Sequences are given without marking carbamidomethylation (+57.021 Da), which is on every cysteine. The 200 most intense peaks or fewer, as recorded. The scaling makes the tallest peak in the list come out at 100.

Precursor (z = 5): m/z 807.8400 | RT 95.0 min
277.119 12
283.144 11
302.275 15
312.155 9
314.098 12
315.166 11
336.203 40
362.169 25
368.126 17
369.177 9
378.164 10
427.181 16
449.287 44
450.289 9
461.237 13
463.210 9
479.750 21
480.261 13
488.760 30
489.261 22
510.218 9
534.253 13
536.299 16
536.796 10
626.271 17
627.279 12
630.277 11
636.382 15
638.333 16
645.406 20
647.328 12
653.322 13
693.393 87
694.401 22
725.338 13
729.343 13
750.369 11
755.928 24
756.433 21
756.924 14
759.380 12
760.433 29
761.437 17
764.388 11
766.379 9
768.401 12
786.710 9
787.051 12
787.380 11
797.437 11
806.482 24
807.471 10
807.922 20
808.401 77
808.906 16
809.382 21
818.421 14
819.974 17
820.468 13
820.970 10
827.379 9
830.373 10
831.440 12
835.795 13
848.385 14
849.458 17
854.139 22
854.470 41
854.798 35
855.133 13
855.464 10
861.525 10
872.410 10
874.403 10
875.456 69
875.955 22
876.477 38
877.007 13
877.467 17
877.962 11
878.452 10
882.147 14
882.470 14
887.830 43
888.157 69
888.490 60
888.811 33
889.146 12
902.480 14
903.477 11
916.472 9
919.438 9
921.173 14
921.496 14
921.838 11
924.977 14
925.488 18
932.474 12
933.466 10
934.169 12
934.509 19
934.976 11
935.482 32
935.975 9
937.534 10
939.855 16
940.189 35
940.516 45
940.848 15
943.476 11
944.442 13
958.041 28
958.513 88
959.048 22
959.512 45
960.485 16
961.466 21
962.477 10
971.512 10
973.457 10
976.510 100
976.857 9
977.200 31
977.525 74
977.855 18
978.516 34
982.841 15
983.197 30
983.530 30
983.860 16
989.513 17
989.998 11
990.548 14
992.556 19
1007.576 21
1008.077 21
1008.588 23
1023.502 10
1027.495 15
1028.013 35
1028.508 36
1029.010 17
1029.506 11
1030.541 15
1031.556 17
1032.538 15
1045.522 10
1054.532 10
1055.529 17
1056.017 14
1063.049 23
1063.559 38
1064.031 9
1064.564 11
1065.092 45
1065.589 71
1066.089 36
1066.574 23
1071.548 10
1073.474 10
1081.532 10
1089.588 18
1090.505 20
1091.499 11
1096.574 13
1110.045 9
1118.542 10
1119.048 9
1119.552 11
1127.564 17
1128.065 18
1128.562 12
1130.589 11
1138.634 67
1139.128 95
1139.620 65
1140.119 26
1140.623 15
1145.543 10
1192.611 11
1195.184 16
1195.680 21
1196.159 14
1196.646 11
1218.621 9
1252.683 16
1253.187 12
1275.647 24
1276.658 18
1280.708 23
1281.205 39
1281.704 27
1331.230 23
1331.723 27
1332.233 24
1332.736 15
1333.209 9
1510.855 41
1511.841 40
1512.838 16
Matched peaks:
312.155: internal PVD
315.166: internal GVTG
336.203: b3
362.169: internal FDV
378.164: internal DVY
427.181: internal PVDD
449.287: b4
450.289: b4 13C
461.237: internal FLEA
479.750: b9-H2O^2+
488.760: b9^2+
489.261: b9^2+ 13C
536.299: b10-H2O^2+
536.796: b10-H2O^2+ 13C
638.333: b12^2+
645.406: b6
755.928: y12^2+
756.433: y12^2+ 13C
760.433: b7
761.437: b7 13C
819.974: y13^2+
854.139: y21^3+
854.470: y21^3+ 13C
854.798: y21^3+ 13C2
855.133: y21^3+ 13C3
861.525: y7
875.456: b8
887.830: y22^3+
888.157: y22^3+ 13C
888.490: y22^3+ 13C2
939.855: y24^3+
940.189: y24^3+ 13C
940.516: y24^3+ 13C2
940.848: y24^3+ 13C3
958.041: y15^2+
958.513: b9-H2O
959.512: b9-H2O 13C
976.510: b9
1007.576: y16^2+
1008.077: y16^2+ 13C
1065.092: y17^2+
1065.589: y17^2+ 13C
1066.089: y17^2+ 13C2
1089.588: b10
1138.634: y18^2+
1139.128: y18^2+ 13C
1139.620: y18^2+ 13C2
1140.119: y18^2+ 13C3
1195.184: y19^2+
1195.680: y19^2+ 13C
1218.621: b11
1275.647: b12
1276.658: b12 13C
1280.708: y21^2+
1281.205: y21^2+ 13C
1281.704: y21^2+ 13C2
1331.230: y22^2+
1331.723: y22^2+ 13C
1332.233: y22^2+ 13C2
1332.736: y22^2+ 13C3
1510.855: y12
Top candidate: VHVLPVDDTIEGVTGNLFDVYLKPYFLEAYRPVKK (prob. 0.99)
Theoretical neutral mass: 4034.1557 Da
Matched intensity: 46%
Backbone bonds with an ion: 19 of 34
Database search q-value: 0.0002
Source protein: Uncharacterized protein (Esi_0010_0010, D8LBW0)
Measured neutral mass: 4034.164 Da

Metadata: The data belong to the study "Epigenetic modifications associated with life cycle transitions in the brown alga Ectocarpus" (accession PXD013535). The sample under study is from Ectocarpus siliculosus. The study surveys histone post-translational modifications in the brown alga Ectocarpus by mass spectrometry of gel-purified histones. It combines this census with ChIP-seq and RNA-seq of sporophyte and gametophyte generations to relate histone marks to generation-biased gene expression. The deposited runs are identification runs. The sample: strain: Ec32; material: histones from isolated nuclei; extract: acid-extracted histones, SDS-PAGE gel band, protease digest. Enzyme: trypsin. Precursors were fragmented using HCD; instrument: Q Exactive HF-X.